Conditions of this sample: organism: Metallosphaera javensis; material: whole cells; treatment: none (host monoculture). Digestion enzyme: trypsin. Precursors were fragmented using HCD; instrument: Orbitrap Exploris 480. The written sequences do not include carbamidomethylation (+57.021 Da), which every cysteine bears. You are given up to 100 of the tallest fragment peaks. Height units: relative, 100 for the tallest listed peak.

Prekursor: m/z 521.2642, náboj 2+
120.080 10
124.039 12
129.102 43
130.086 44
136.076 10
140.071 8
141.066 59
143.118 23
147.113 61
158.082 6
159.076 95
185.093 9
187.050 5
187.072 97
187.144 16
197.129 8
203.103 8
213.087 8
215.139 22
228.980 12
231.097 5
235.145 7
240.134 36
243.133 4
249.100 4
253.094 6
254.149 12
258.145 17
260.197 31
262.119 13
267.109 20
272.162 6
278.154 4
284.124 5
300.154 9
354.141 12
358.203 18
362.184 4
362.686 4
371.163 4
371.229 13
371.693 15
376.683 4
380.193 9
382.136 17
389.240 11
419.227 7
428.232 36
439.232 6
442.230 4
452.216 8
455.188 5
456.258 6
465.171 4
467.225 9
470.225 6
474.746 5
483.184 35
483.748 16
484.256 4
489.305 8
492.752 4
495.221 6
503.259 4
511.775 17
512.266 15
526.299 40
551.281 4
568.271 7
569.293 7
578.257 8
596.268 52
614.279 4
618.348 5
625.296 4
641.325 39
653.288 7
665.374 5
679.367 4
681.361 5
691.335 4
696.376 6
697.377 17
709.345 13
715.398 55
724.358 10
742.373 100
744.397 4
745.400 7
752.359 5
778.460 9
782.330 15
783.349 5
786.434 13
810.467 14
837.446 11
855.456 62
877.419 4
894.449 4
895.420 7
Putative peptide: GELTDHELK
Estimated probability: 99%
Elemental formula: C44H72N12O17; Calculated monoisotopic mass: 1040.5138 Da; Share of listed intensity explained: 60%; Termini: one end was not made by the enzyme
Assignments: y1-H2O (129.102), y1-NH3 (130.086), y1 (147.113), a2 (159.076), b2 (187.072), internal LT-CO (187.144), internal LT-H2O (197.129), internal LT (215.139), internal EL (243.133), internal HE-H2O (249.100), internal DH (253.094), y2 (260.197), internal HE (267.109), a3 (272.162), b3 (300.154), internal TDH (354.141), internal HEL-H2O (362.184), y6-H2O^2 (362.686), y3-H2O (371.229), y6^2 (371.693), internal HEL (380.193), internal DHE (382.136), y3 (389.240), y7-H2O^2 (419.227), y7^2 (428.232), internal LTDH (467.225), internal TDHE (483.184), y8-H2O^2 (483.748), y8^2 (492.752), internal DHEL (495.221), y4 (526.299), a6 (625.296), y5 (641.325), b6 (653.288), y6-H2O (724.358), y6 (742.373), b7 (782.330), y7-H2O (837.446), y7 (855.456), b8 (895.420)